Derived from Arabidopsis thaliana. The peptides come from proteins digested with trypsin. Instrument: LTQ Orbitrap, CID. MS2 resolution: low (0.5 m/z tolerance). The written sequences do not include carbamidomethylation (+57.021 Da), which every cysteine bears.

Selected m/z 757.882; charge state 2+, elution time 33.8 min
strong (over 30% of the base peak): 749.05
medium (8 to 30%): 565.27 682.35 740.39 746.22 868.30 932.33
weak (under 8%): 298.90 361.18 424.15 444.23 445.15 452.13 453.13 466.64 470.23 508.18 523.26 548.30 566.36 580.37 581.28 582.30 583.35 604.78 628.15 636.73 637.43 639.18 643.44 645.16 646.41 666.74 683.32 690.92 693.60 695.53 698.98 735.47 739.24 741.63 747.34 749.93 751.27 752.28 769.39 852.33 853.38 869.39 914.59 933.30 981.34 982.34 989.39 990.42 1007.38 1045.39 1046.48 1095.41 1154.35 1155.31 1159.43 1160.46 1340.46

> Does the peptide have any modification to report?
Yes. Modification(s): oxidation on M9.

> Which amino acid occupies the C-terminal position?
Arginine (R).

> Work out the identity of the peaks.
361.18: y2
452.13: b4-H2O
508.18: y3
565.27: b5-H2O
580.37: y8++
583.35: b5
636.73: y9++
645.16: y4
746.22: y5
747.34: y5 isotope
749.05: precursor-H2O++
751.27: b6-H2O
932.33: y6
933.30: y6 isotope
989.39: b8-H2O
1007.38: b8
1045.39: y7
1046.48: y7 isotope
1159.43: y8
1160.46: y8 isotope

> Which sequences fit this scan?
ELLNLWTHM[+15.9949]WR, probability 0.99

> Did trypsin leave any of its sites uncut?
No missed sites.

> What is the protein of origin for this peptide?
Two-component response regulator-like APRR1 (APRR1, Q9LKL2), residues 129 to 139; the same sequence is also encoded elsewhere (other genes: 1).